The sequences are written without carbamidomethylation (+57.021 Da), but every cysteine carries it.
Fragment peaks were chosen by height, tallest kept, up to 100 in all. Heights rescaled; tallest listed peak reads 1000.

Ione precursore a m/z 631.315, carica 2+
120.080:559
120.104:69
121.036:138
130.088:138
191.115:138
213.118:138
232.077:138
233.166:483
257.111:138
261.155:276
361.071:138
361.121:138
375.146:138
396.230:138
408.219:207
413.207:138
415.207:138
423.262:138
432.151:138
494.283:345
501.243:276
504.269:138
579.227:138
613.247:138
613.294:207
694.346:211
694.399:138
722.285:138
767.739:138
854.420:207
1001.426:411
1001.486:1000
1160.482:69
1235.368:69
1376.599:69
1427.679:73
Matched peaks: F immonium = 120.080, y1-NH3 = 130.088, a2 = 233.166, b2 = 261.155, y3 = 408.219, b8 2+ = 501.243, b7 = 854.420, b8 = 1001.486
Top hit: LFEPTHEFNK (40%) or FLFCAEAIYK (5%)
Measured neutral mass: 1260.615 Da

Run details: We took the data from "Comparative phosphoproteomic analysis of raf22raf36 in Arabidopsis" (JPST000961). The sample material stems from Arabidopsis thaliana. Cleaved with trypsin. Data were collected on TripleTOF 5600.